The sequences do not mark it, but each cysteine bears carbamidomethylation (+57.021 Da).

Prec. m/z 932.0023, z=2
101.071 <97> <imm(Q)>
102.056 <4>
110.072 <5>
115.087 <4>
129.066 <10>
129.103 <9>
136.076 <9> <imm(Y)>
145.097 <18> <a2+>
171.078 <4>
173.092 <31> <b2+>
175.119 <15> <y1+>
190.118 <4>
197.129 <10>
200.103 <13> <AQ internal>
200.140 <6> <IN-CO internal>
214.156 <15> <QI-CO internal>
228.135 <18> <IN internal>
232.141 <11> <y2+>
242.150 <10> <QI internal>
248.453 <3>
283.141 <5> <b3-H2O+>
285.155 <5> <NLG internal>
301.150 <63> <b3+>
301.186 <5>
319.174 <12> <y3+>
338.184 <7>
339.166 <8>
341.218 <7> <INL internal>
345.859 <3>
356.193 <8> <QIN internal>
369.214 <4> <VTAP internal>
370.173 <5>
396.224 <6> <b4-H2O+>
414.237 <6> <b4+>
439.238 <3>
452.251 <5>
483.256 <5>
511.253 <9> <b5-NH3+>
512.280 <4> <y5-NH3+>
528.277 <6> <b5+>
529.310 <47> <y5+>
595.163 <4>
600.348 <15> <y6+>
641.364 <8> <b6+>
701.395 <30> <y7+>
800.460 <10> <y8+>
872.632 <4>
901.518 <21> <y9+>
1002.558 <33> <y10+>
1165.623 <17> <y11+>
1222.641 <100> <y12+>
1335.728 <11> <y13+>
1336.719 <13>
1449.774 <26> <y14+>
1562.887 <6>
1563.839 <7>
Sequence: TAQINLGYTTVTAPISGR (99%)
Modifications: none
Molecular formula: C81H135N23O27
Calculated mass: 1861.9898 Da
Taxon: Cupriavidus necator
Precursor neutral mass: 1861.990 Da
Residues the ladder does not order: T1-A2, P14-I15

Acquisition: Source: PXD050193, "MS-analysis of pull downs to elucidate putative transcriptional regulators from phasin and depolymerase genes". The sample was prepared from Cupriavidus necator H16. Cleavage enzyme: trypsin. Source instrument: Q Exactive HF. Multiply charged fragments may be listed at their singly charged m/z, since the data were charge-deconvoluted.